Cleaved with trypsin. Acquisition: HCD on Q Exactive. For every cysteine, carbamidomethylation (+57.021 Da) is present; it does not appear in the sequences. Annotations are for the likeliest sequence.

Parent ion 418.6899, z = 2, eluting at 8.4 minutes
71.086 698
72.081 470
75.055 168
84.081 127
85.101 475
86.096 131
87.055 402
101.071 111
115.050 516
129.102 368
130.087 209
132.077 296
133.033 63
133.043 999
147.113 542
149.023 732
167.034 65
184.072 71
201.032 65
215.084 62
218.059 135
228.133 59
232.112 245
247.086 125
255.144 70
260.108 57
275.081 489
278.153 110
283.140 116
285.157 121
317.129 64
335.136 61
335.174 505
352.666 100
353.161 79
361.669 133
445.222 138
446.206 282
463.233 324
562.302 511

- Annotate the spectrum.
  147.113 [y1] | 278.153 [y2] | 335.174 [y3] | 463.233 [y4] | 562.302 [y5] | 361.669 [y6^2] | 115.050 [b2] | 275.081 [b3] | 129.102 [y1-H2O] | 130.087 [y1-NH3] | 445.222 [y4-H2O] | 446.206 [y4-NH3] | 353.161 [y6-NH3^2] | 87.055 [a2] | 247.086 [a3] | 218.059 [int. GC] | 228.133 [int. VQ] | 232.112 [int. CV-CO] | 260.108 [int. CV] | 285.157 [int. VQG] | 317.129 [int. GCV] | 72.081 [imm. V] | 84.081 [imm. K-NH3] | 101.071 [imm. Q] | 133.043 [imm. C(cam)]

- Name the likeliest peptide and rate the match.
  GGCVQGMK
Probability: 0.99

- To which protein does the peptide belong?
  Early nodulin-like protein 19 (ENODL19, Q9STZ8, Arabidopsis thaliana), residues 113 to 120 (not unique: other genes encoding it, 2).